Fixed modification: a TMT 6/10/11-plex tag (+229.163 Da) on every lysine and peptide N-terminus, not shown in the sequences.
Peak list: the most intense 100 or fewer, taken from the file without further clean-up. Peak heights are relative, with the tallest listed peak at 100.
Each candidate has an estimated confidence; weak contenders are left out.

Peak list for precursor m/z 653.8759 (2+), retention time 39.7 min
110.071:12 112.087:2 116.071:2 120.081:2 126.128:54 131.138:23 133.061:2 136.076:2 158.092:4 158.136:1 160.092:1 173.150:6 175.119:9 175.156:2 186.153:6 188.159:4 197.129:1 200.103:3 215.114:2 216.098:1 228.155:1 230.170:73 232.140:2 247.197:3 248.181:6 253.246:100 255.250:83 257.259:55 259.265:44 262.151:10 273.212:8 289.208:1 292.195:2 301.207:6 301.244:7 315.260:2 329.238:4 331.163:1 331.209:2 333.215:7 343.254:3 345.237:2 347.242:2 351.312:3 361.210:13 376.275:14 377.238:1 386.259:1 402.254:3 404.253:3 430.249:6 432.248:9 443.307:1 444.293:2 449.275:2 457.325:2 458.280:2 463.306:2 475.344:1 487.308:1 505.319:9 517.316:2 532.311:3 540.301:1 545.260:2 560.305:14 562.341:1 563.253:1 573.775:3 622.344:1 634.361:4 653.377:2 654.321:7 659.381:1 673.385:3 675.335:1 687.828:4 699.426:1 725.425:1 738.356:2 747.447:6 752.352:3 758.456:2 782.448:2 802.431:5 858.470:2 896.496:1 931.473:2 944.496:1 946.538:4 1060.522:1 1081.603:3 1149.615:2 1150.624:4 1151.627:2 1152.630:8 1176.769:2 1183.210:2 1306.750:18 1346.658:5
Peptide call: MAQIEEK
Assignment confidence: 0.90
Other candidates: none
Mods: only the fixed ones
Formula: C51[13C]8H101N11[15N]2O17S
Theoretical neutral mass: 1305.7368 Da
Mass error: +0.3 ppm
Matched intensity: 35%
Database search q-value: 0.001
Neutral mass: 1305.737 Da
Assignments: 126.13 tag reporter; 131.14 tag reporter; 230.17 cleaved tag; 333.22 a1; 361.21 b1; 376.28 y1; 404.25 a2; 432.25 b2; 487.31 y2-H2O; 505.32 y2; 532.31 a3; 560.31 b3; 634.36 y3; 673.39 b4; 747.45 y4; 802.43 b5; 858.47 y5-NH3; 931.47 b6; 946.54 y6; 1306.75 precursor

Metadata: The sample was obtained from Lathyrus oleraceus subsp. oleraceus. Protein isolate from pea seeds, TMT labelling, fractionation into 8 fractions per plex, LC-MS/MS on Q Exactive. The sample: material: seed protein isolate. Digestion: trypsin. Instrument for these spectra: Q Exactive.